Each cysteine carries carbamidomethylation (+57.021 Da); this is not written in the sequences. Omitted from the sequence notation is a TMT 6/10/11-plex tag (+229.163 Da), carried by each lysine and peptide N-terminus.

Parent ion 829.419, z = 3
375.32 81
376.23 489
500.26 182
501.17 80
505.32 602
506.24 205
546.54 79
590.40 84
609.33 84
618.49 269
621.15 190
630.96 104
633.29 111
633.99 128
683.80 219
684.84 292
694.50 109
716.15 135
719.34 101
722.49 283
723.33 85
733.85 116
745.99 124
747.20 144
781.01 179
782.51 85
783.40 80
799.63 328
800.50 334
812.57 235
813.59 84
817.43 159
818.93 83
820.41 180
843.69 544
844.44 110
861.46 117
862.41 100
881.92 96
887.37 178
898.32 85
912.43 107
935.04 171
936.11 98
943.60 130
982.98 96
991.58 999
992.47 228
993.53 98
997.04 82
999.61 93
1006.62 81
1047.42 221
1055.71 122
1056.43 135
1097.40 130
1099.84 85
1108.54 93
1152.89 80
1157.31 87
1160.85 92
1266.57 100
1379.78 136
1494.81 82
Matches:
* ESYISDNLDLDMDQLEK, 99%
Calculated monoisotopic mass: 2485.2300 Da
Intensity explained: 36%
Species: Homo sapiens
Observed mass: 2485.235 Da
Order not fixed by the main ion series: E1-Y3, S5-D9, D13-Q14
Fragment assignments: 376.23 (y(1)) | 505.32 (y(2)) | 618.49 (y(3)) | 861.46 (y(5)) | 609.33 (b(3)) | 722.49 (b(4)) | 1266.57 (b(9)) | 633.99 (b(9)(2+)) | 1379.78 (b(10)) | 1494.81 (b(11)) | 935.04 (b(14)(2+)) | 991.58 (b(15)(2+)) | 844.44 (y(5)-NH3) | 506.24 (y(2) isotope) | 723.33 (b(4) isotope)

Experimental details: Sample: Homo sapiens. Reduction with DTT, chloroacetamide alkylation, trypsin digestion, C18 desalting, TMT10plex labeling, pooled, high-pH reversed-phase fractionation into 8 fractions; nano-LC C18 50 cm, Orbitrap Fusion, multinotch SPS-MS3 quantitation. Enzyme used for proteolysis: trypsin. The peptide ions were fragmented by CID; the mass spectrometer was Orbitrap Fusion. Low-resolution MS/MS; allow 0.5 m/z on fragment masses.